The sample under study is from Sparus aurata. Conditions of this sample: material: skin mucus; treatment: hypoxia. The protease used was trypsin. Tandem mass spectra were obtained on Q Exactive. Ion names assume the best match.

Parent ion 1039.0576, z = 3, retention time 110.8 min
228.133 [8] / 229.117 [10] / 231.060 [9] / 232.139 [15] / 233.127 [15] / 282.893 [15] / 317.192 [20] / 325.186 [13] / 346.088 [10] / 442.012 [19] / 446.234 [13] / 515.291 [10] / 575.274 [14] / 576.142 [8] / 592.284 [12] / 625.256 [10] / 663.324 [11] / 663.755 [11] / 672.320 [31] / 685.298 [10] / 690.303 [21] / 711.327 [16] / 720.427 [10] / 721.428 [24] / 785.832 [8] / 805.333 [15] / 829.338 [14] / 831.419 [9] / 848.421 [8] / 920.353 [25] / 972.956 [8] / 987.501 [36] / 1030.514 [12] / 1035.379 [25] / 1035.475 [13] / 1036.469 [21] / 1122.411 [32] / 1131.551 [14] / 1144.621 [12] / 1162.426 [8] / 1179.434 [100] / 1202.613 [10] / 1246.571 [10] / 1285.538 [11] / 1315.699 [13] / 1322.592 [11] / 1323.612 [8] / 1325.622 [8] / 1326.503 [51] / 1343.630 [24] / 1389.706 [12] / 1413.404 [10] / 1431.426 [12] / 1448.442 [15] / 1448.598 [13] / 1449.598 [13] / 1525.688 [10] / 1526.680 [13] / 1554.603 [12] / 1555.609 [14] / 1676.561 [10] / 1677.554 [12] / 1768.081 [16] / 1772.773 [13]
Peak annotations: [(317.192, "y3 +AAR"), (446.234, "y4 +E"), (575.274, "y5 +E"), (690.303, "y6 +D"), (805.333, "y7 +D"), (920.353, "y8 +D"), (1035.379, "y9 +D"), (1122.411, "y10 +S"), (1179.434, "y11 +G"), (1326.503, "y12 +F"), (663.755, "y12++"), (1554.603, "y14 +DL"), (228.133, "b2 +QV"), (1448.442, "b13"), (1676.561, "b15 +ID"), (625.256, "b6-H2O"), (1431.426, "b13-NH3"), (346.088, "int(DDD)"), (1555.609, "y14 isotope"), (1677.554, "b15 isotope")]
Rank 1: QVENGDDDDDDDDIDLFGSDDDDEEAAR
Assignment confidence: 99%
Modified residues: none
Molecular formula: C121H175N33O64
Calculated monoisotopic mass: 3114.1454 Da
Mass error: +1.8 ppm
Matched intensity: 42%
Bonds covered: 14 of 27
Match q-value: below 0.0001
Observed mass: 3114.151 Da
Order taken from the database: Q1-V2, E3-D13, A26-R28